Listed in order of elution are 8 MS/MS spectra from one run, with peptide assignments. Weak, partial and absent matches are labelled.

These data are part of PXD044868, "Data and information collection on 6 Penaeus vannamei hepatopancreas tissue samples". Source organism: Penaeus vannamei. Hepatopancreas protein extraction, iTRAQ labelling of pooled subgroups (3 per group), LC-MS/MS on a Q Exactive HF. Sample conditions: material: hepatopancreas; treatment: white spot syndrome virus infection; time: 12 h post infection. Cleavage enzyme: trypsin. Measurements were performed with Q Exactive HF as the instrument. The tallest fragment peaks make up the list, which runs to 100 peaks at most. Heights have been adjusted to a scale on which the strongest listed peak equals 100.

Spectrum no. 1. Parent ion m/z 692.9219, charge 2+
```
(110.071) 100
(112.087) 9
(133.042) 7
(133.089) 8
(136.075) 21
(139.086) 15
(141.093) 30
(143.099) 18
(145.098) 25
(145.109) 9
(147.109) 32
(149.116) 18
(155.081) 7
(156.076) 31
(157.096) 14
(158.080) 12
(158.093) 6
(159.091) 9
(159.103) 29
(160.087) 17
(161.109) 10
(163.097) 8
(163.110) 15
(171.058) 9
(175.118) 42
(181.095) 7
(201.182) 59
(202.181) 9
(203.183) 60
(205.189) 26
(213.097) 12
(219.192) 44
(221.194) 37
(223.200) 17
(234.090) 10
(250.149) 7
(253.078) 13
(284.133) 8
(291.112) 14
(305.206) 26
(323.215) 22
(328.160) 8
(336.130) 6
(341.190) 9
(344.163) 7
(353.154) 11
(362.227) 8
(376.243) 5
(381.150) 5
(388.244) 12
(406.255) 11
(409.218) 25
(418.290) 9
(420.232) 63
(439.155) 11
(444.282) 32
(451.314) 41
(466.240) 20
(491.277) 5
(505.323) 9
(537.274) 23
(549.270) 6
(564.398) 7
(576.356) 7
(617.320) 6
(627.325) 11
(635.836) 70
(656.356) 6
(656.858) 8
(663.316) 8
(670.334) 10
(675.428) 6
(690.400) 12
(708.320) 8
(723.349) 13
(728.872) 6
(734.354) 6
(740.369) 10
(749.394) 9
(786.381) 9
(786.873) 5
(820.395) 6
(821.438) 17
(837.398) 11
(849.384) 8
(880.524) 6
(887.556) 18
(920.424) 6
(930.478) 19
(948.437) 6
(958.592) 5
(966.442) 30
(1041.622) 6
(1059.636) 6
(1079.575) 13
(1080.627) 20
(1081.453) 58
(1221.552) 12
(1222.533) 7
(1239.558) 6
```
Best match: (+304.21)-TVANMIK(+304.21), 0.80; else something unlisted, 0.20
Marked peaks:
ion	m/z
whole tag	305.206
b1	406.255
y1	451.314
b2	505.323
y2	564.398
b3	576.356
b4	690.400
b5	821.438
y5	880.524

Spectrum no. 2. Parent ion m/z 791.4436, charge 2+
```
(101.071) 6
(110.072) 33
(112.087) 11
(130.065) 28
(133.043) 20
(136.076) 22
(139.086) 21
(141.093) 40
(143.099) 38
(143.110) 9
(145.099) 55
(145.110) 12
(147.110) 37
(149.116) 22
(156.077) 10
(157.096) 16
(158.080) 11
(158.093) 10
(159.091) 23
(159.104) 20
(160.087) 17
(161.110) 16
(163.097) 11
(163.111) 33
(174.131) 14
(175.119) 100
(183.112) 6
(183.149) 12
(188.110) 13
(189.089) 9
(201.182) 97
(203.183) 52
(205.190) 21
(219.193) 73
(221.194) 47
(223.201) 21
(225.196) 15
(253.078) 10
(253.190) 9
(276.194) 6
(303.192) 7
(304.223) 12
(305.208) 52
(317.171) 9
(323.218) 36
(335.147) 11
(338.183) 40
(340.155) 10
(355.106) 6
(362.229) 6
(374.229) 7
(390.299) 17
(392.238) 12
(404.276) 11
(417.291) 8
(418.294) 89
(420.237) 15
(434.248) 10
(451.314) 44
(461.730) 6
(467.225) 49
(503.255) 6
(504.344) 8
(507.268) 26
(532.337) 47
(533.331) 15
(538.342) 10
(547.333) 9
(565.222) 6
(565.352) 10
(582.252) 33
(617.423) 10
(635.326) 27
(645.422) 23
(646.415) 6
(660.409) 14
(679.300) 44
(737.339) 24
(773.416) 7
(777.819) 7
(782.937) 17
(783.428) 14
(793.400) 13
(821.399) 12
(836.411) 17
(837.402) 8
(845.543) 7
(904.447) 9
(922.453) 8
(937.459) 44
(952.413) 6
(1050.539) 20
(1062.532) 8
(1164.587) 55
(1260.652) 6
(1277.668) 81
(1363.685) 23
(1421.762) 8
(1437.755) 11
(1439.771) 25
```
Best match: (+304.21)-LNITVSSSATER, 0.85; else something unlisted, 0.15
Marked peaks:
ion	m/z
immonium R-NH3	112.087
y1-NH3	158.093
y1	175.119
a1	390.299
b1	418.294
a2	504.344
b2	532.337
a3	617.423
b3	645.422
y7	737.339
p-NH3++	782.937
y8	836.411
b5	845.543
y9	937.459
y10	1050.539
y11	1164.587

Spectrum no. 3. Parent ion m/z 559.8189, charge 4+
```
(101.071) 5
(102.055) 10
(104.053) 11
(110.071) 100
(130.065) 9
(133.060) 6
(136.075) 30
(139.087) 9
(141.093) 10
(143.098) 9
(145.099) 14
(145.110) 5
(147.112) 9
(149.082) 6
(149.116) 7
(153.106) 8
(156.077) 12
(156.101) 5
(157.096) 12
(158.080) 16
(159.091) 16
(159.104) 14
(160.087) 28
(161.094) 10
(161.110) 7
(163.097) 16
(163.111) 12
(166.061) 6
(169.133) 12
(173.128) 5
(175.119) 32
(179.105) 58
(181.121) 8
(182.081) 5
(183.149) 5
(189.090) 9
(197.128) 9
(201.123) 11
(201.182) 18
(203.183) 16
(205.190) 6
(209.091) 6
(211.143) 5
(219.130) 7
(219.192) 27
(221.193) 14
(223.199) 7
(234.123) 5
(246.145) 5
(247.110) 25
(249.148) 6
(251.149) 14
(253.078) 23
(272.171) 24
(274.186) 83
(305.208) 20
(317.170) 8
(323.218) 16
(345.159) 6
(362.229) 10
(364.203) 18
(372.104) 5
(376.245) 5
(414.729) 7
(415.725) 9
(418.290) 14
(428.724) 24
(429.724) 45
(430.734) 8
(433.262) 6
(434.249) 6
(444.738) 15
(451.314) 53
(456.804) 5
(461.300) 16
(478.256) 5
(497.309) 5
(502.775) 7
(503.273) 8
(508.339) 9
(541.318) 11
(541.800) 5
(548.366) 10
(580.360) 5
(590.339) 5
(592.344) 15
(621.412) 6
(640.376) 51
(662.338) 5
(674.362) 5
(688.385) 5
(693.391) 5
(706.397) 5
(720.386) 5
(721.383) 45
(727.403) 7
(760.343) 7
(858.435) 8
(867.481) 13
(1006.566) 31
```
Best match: (+304.21)-GVMEHVPVVTRPLQDVR, 0.90
Marked peaks:
ion	m/z
immonium Q	101.071
immonium E	102.055
immonium M	104.053
immonium H	110.071
y1	175.119
y2	274.186
b1	362.229
y6++	364.203
b5++	429.724
y7-H2O++	433.262
b2	461.300
b3	592.344
y11++	640.376
a4	693.391
b4	721.383
y6	727.403
b5	858.435

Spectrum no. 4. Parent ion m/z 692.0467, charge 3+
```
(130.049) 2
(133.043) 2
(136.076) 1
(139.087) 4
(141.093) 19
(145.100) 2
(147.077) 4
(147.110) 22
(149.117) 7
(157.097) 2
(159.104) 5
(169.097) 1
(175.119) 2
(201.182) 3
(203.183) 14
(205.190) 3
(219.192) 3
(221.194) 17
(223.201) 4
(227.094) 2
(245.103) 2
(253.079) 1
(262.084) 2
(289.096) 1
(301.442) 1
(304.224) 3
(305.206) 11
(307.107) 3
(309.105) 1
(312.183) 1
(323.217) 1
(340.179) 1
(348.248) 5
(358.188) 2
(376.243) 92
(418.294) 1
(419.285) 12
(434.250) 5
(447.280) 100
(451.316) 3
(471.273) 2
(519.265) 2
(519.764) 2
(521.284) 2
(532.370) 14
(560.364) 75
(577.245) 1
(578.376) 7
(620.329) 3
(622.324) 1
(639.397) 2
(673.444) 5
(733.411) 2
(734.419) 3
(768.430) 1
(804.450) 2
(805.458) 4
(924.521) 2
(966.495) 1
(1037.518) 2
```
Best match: (+304.21)-ESPFSNAIGVESTK(+304.21), 0.90
Marked peaks:
ion	m/z
b1	434.250
y1	451.316
b2	521.284
y3	639.397
y4	768.430
y6	924.521
b6	966.495
b7	1037.518

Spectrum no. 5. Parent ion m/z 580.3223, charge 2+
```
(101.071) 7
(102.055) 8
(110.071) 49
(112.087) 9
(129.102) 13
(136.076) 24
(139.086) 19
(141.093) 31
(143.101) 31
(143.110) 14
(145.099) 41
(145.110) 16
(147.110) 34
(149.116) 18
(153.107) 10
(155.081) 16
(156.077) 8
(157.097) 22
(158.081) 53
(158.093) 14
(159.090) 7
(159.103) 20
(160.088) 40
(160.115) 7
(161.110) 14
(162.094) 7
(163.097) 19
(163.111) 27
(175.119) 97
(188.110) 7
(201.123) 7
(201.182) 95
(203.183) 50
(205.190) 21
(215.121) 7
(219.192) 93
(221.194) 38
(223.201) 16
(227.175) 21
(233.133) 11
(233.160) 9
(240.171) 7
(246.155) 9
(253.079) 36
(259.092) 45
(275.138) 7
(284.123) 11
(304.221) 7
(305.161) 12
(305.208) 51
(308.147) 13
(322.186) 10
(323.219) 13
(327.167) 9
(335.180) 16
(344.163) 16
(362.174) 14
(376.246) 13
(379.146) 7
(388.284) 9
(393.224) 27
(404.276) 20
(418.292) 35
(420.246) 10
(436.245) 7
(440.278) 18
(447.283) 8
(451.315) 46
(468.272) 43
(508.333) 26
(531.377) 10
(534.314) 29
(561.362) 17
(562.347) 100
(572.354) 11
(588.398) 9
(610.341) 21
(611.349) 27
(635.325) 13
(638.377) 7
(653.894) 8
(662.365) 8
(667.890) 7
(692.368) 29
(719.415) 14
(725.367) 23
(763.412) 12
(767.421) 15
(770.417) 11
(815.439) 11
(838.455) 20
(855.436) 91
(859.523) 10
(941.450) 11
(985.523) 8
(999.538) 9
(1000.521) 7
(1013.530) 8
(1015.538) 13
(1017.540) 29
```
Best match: (+304.21)-YLGEAFR, 0.50; else something unlisted, 0.50
Marked peaks:
ion	m/z
immonium E	102.055
immonium R-NH3	112.087
immonium Y	136.076
y1-NH3	158.093
y1	175.119
y2-NH3	305.161
whole tag	305.208
y2	322.186
y3	393.224
a1	440.278
b1	468.272
b3	638.377
y6	692.368
b4	767.421
b5	838.455
b6	985.523

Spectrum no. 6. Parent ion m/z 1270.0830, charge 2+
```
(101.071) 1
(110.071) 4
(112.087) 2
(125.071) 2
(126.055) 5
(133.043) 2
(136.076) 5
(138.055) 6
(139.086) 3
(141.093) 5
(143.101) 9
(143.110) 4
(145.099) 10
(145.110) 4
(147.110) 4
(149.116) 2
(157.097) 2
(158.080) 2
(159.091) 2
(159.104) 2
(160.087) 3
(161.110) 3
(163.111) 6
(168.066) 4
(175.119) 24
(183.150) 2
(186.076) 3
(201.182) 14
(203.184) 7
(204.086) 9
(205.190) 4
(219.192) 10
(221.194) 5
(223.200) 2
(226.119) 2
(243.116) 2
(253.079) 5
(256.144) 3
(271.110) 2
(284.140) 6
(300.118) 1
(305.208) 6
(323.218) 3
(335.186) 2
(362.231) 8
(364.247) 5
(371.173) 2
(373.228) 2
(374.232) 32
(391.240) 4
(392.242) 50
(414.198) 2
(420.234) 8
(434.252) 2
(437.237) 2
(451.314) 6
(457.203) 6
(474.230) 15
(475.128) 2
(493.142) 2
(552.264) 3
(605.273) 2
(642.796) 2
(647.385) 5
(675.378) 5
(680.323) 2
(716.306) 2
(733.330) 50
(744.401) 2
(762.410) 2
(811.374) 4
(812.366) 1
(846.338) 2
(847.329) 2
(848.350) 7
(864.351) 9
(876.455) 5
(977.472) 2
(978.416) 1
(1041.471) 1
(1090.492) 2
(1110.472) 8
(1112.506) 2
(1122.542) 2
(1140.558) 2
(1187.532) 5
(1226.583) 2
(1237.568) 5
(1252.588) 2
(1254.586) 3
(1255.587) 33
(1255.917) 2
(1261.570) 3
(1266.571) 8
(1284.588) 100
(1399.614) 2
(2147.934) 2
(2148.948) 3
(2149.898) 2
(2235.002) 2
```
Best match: (+304.21)-SPWSNTYDPPLEDGAMPSDR, 0.99
Marked peaks:
ion	m/z
immonium R-NH3	112.087
immonium Y	136.076
immonium W	159.091
y1	175.119
int(PW-CO)	256.144
int(PW)	284.140
int(PSD)	300.118
a1	364.247
int(PWS)	371.173
b1	392.242
int(PPLE)	437.237
y4-NH3	457.203
y4	474.230
int(PPLED)	552.264
y5	605.273
y12++	642.796
a3	647.385
b3	675.378
y7-NH3	716.306
y7	733.330
b4-H2O	744.401
b4	762.410
y8	848.350
b5	876.455
y10	1090.492
b7-H2O	1122.542
b7	1140.558
y11	1187.532
b8-H2O	1237.568
b8	1255.587
p-NH3++	1261.570
y12-H2O	1266.571
y12	1284.588
y13	1399.614
y19	2147.934
y19 iso1	2148.948

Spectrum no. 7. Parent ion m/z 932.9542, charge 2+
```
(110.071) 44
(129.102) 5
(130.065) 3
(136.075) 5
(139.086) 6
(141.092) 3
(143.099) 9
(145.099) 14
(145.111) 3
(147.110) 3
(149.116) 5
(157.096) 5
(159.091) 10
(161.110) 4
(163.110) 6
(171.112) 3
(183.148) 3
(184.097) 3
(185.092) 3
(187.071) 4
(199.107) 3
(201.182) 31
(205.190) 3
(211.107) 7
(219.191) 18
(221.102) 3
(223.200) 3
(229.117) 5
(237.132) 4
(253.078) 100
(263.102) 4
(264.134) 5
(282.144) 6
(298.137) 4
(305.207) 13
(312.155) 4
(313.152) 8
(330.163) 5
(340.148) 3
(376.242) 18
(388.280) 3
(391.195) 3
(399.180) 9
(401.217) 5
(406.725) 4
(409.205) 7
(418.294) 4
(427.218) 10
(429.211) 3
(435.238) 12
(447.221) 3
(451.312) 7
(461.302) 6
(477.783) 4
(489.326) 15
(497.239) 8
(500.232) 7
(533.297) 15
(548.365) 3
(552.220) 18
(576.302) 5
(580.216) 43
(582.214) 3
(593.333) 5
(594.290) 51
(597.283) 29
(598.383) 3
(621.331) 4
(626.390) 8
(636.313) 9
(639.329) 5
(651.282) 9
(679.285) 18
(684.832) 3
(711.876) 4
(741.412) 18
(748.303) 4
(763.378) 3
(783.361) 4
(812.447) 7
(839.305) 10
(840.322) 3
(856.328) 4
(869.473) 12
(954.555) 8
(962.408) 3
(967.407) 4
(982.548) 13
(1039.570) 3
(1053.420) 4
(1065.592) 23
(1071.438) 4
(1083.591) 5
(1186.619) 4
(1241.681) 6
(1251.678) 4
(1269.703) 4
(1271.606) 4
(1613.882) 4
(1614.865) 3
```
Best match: no reliable match

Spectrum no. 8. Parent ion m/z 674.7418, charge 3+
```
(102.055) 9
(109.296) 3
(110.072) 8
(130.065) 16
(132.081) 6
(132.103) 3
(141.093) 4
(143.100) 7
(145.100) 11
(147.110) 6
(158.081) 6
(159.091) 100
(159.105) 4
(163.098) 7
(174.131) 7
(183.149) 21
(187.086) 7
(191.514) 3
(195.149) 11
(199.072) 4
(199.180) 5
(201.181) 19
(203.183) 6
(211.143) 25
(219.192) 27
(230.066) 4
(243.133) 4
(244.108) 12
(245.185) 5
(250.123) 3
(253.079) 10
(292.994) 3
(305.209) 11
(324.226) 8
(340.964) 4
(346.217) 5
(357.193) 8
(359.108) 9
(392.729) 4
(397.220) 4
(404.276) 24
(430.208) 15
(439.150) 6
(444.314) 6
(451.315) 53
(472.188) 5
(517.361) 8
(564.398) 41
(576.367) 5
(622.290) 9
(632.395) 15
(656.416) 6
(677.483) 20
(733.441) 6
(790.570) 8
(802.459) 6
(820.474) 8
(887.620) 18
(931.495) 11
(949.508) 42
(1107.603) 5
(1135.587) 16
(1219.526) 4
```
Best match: (+304.21)-VLDTSEWPLLLK(+304.21), 0.99
Marked peaks:
ion	m/z
immonium E	102.055
immonium W	159.091
int(PL-CO)	183.149
int(PL)	211.143
whole tag	305.209
int(PLL)	324.226
int(WPL)	397.220
b1	404.276
y5++	444.314
y1	451.315
b2	517.361
y2	564.398
b3	632.395
y3	677.483
b4	733.441
y4	790.570
b5-H2O	802.459
b5	820.474
y5	887.620
b6-H2O	931.495
b6	949.508
b7	1135.587